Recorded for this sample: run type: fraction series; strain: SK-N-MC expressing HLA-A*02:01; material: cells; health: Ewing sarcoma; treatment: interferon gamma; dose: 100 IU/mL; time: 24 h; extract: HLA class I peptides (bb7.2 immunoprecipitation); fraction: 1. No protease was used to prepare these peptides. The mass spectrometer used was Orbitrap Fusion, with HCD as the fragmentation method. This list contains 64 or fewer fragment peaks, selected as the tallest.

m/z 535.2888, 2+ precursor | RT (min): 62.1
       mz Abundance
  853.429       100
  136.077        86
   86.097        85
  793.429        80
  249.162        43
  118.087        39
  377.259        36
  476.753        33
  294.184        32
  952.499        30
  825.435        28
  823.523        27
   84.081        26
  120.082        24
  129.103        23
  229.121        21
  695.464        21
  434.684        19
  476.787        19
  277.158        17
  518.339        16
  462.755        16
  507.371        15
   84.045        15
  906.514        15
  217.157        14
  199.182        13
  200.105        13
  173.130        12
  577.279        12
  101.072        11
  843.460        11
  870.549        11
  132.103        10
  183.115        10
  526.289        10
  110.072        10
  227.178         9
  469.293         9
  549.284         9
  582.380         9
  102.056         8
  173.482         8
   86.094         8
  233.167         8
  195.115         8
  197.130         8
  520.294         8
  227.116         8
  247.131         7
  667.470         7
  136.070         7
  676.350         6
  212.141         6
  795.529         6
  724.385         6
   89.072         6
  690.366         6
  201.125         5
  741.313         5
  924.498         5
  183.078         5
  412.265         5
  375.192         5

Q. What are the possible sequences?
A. {"YLSRFGEVV": "99%"}

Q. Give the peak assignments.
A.
84.045: imm E-H2O
86.097: imm L/I
102.056: imm E
118.087: y1
120.082: imm F
136.077: imm Y
173.130: internal LS-CO
183.115: internal LS-H2O
201.125: internal LS
217.157: y2
229.121: internal EV
249.162: a2
277.158: b2
476.753: b8^2
520.294: b4
526.289: precursor-H2O^2
724.385: b6
793.429: y7
825.435: a7
853.429: b7
906.514: y8
924.498: a8
952.499: b8

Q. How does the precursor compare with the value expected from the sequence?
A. Theoretical m/z = 535.2875, thus error = +2.5 ppm.